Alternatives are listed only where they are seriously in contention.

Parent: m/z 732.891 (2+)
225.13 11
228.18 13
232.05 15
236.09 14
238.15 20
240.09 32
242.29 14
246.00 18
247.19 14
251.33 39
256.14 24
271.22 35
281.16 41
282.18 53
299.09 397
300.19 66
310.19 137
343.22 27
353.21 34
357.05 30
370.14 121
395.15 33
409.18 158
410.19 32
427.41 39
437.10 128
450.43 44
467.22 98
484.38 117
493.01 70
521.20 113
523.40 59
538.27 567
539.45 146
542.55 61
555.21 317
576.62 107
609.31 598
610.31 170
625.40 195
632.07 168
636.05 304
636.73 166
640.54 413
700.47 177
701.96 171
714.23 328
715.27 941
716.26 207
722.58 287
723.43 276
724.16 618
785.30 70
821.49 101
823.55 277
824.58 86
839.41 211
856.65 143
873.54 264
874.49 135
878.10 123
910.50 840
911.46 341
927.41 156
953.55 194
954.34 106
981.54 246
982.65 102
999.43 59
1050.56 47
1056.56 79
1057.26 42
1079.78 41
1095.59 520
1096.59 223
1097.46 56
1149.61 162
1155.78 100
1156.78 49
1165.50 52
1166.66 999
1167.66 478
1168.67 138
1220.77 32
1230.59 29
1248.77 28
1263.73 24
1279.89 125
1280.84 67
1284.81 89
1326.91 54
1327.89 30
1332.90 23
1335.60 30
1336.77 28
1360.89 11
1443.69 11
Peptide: NAIANASTLAEVER[Label:13C(6)]
Probability: 99%
Molecular formula: C54[13C]6H103N19O23 | Explained intensity: 61% | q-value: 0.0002 | Protein match: U2 small nuclear ribonucleoprotein A' (SNRPA1, P09661) | Precursor neutral mass: 1463.767 Da
Marked peaks:
- a3, 271.22
- b3-H2O, 281.16
- b3-NH3, 282.18
- b3, 299.09
- y2, 310.19
- b4-NH3, 353.21
- b4, 370.14
- y3, 409.18
- y3+i, 410.19
- b5-NH3, 467.22
- b5, 484.38
- y4-NH3, 521.20
- y4, 538.27
- y4+i, 539.45
- b6, 555.21
- y5, 609.31
- y5+i, 610.31
- b7-NH3, 625.40
- y12²⁺, 640.54
- y6, 722.58
- parent-H2O²⁺, 724.16
- y7, 823.55
- y7+i, 824.58
- b9-NH3, 839.41
- y8, 910.50
- y8+i, 911.46
- b10, 927.41
- y9, 981.54
- y9+i, 982.65
- b11, 1056.56
- y10, 1095.59
- y10+i, 1096.59
- y11-NH3, 1149.61
- y11, 1166.66
- y11+i, 1167.66

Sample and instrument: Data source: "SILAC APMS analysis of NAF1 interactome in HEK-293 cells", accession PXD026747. The origin of the sample is Homo sapiens. SILAC (light/medium/heavy) GFP-Trap IP, SDS-PAGE, ten gel slices, in-gel trypsin digestion, nanoLC on LTQ Orbitrap Elite, CID in ion trap. Recorded for this sample: strain: Flp-In T-REx 293; material: cells; time: 3 h induction. Enzymatic digestion was performed using trypsin. Analysis was carried out on LTQ Orbitrap Elite. Fragment m/z values are accurate only to about 0.5.